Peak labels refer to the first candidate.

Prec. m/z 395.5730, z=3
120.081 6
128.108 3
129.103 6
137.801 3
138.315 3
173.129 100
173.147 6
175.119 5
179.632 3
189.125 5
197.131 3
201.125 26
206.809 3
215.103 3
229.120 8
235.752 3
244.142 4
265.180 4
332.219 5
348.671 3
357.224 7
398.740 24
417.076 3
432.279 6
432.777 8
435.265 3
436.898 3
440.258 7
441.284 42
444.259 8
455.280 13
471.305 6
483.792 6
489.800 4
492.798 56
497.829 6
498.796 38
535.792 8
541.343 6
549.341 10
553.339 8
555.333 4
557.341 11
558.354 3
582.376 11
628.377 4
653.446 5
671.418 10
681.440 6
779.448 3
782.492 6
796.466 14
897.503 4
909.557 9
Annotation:
y2 189.13
y6 628.38
y9++ 492.80
y10++ 549.34
b2 201.13
b4 444.26
b5 557.34
b7 782.49
b8++ 441.28
b9++ 498.80
b10++ 555.33
y9-H2O++ 483.79
b8-H2O++ 432.28
b8-NH3++ 432.78
b9-H2O++ 489.80
a2 173.13
internal-VD 215.10
internal-DL 229.12
internal-SR 244.14
internal-LSR 357.22
internal-PKVDL 553.34
Best match: SLSRLPKVDLG
Match probability: 99%
Theoretical neutral mass: 1183.6925 Da | Error: +4.0 ppm | Explained intensity: 64% | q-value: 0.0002 | Precursor neutral mass: 1183.697 Da

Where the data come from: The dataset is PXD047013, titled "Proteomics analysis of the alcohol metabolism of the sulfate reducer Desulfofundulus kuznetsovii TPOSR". The sample comes from Desulfofundulus sp. TPOSR. Sample details: strain: TPOSR (DSM 110707); genome: GCF_011393055.1; material: cells; treatment: lactate (20 mM) as electron donor; time: mid-exponential phase. Peptides were produced with trypsin as the protease. Mass spectrometer Orbitrap Exploris 480, fragmentation HCD.